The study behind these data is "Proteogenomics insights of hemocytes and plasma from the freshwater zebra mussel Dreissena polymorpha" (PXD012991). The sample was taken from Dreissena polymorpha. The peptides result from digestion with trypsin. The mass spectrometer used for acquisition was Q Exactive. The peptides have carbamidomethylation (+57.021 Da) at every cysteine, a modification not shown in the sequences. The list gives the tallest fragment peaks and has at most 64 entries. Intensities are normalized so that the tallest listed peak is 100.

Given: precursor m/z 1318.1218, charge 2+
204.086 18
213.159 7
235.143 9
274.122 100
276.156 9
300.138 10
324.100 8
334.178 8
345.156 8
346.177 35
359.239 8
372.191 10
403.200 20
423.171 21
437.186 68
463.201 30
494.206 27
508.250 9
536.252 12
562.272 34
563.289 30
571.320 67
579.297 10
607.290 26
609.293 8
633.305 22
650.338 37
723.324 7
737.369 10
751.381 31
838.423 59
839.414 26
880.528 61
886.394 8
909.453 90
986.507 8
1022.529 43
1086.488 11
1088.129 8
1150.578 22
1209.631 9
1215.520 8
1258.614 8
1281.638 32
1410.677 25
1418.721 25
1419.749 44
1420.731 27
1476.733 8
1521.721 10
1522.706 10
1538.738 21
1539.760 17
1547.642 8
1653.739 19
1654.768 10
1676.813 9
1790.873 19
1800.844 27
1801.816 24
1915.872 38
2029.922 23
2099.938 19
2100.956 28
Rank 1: LCYVALDFDQEMQIASTSSSLEK
Estimated probability: 99%
Runners-up: n/a
Molecular formula: C113H179N27O41S2 | Calculated mass: 2634.2193 Da | Intensity explained: 54% | Organism: Dreissena polymorpha
Marked peaks:
- 274.122: b2
- 909.453: y9
- 437.186: b3
- 838.423: y8
- 1022.529: y10
- 1915.872: y17
- 650.338: y6
- 1281.638: y12
- 751.381: y7
- 2100.956: y19 iso1
- 494.206: internal-CYVA
- 1800.844: y16
- 607.290: b5
- 1410.677: y13
- 633.305: y6-NH3
- 1150.578: y11
- 423.171: internal-CYV
- 1538.738: y14
- 1653.739: y15
- 2099.938: y19
- 536.252: b4
- 579.297: a5
- 1521.721: y14-NH3
- 276.156: y2
- 324.100: internal-CY
- 334.178: internal-YVA